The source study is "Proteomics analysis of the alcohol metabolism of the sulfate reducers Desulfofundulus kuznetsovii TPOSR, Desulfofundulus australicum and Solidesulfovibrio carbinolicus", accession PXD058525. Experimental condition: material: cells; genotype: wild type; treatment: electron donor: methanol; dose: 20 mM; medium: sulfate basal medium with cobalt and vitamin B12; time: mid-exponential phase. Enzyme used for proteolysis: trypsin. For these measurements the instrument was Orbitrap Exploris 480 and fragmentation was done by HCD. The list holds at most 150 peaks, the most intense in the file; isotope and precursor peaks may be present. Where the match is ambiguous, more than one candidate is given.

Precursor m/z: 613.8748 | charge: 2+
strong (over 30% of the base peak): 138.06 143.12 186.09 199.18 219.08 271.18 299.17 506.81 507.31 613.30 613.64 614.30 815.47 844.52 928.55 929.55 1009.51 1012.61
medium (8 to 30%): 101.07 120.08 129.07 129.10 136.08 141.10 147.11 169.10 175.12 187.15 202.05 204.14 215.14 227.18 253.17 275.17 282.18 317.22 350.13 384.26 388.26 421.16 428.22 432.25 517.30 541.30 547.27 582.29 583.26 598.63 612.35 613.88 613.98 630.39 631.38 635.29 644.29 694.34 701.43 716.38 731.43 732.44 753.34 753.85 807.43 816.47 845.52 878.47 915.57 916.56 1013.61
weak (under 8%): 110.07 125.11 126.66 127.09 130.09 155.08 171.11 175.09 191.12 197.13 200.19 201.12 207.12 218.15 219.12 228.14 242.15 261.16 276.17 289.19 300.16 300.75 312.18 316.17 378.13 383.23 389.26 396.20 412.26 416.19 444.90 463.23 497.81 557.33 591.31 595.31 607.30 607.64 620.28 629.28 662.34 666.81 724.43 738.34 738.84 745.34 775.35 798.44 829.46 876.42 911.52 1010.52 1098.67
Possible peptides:
* ITPALTDLIAAK	very strong
Modifications: none
Mass error: +5.6 ppm
Cleavages seen: 9 of 11
From protein: YjbQ family protein (C3Y92_15120, A0A4P6HMM4)
Position in protein: 17-28
Neutral mass: 1225.735 Da
Order not shown by the fragments: D7-I9
Fragment annotation: [(129.10, "y1-H2O"), (130.09, "y1-NH3"), (147.11, "y1"), (187.15, "a2"), (197.13, "b2-H2O"), (201.12, "y2-NH3"), (215.14, "b2"), (218.15, "y2"), (271.18, "y3-H2O"), (289.19, "y3"), (383.23, "b4"), (384.26, "y4-H2O"), (497.81, "y10-H2O(2+)"), (506.81, "y10(2+)"), (507.31, "y10(2+)+i"), (557.33, "y11(2+)"), (630.39, "y6"), (631.38, "y6+i"), (731.43, "y7"), (732.44, "y7+i"), (844.52, "y8"), (845.52, "y8+i"), (915.57, "y9"), (916.56, "y9+i"), (1012.61, "y10"), (1013.61, "y10+i")]